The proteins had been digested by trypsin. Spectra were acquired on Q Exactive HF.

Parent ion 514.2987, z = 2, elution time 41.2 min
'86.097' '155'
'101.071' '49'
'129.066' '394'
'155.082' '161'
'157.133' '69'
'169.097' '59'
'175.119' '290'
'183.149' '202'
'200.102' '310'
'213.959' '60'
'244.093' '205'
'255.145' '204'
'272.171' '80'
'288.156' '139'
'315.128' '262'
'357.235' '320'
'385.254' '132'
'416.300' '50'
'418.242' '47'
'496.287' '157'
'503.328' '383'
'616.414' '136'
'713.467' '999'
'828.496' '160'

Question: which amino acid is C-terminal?
Arginine, i.e. R.

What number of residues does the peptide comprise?
10 residues in total.

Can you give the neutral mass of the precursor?
1026.583 Da, the result of (m/z minus 1.00728) times 2.

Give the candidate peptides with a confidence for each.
{"AGADPISLKR": "99%"}

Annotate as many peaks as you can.
mz,ion
86.097,imm. L/I
101.071,a2+
129.066,b2+
175.119,y1+
200.102,b3+
244.093,internal GAD
315.128,b4+
357.235,y6++
416.300,y3+
418.242,b9-H2O++
503.328,y4+
616.414,y5+
713.467,y6+
828.496,y7+

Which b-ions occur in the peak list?
b2, b3 and b4.